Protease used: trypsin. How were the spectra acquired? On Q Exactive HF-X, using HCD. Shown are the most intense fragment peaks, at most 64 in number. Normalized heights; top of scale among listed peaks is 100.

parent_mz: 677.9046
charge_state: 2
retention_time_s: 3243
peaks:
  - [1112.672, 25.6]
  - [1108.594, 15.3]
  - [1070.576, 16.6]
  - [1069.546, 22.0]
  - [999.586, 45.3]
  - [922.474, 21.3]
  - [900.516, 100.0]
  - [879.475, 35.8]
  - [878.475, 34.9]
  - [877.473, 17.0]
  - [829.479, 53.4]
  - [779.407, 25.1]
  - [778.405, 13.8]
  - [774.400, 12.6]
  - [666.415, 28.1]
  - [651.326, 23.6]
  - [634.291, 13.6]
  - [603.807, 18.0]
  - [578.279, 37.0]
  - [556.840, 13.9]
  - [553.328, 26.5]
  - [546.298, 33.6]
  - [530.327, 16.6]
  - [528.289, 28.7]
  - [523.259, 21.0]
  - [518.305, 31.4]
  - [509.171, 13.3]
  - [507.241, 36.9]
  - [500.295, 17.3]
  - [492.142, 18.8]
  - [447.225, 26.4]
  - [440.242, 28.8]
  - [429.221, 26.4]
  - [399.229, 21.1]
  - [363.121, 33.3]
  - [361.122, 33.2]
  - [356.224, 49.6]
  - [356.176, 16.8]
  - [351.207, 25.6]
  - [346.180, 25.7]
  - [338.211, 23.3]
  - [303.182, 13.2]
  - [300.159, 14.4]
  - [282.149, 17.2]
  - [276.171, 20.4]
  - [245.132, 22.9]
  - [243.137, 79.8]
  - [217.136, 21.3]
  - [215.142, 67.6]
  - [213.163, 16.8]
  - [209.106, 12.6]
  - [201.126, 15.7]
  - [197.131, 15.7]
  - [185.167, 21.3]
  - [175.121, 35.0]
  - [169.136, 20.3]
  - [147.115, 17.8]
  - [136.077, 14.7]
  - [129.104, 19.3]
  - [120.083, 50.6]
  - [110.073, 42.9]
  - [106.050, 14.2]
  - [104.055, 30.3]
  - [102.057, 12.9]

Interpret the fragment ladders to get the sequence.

The precursor sits at m/z 677.9046 with charge 2+, so the neutral mass is 1353.795 Da.

y ladder as read from the C-terminus, with water plus a proton (19.018) as the base:
y1 175.121: +156.103 = R
y2 303.182: +128.061 = Q
y3 440.242: +137.060 = H
y4 553.328: +113.086 = L/I
y5 666.415: +113.087 = L/I
y6 829.479: +163.064 = Y
y7 900.516: +71.037 = A
y8 999.586: +99.070 = V
y9 1112.672: +113.086 = L/I
Between the last y ion and the whole peptide (MH+): 242.13 = a mass that would fit E + L/I, or K + N

b ladder as read from the N-terminus, with a proton (1.007) as the base:
b2 243.137: +242.130 = a mass that would fit E + L/I, or K + N
b3 356.224: +113.087 = L/I

The steps fix (242.130 Da)LVAYLLHQR, where a mass stands for residues that they leave open. I and L are not distinguished.

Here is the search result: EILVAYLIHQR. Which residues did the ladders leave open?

242.130: EI, 242.127 by calculation
Its calculated mass is 1353.777 Da, and the precursor gives 1353.795.

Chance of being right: 0.99
Interpreted peaks: a1 at 102.06; Imm-H at 110.07; Imm-Y at 136.08; y1 at 175.12; a2 at 215.14; b2 at 243.14; y2 at 303.18; b3-H2O at 338.21; b3 at 356.22; y3 at 440.24; y8²⁺ at 500.30; y4 at 553.33; y9²⁺ at 556.84; y5 at 666.42; y6 at 829.48; y7 at 900.52; y8 at 999.59; y9 at 1112.67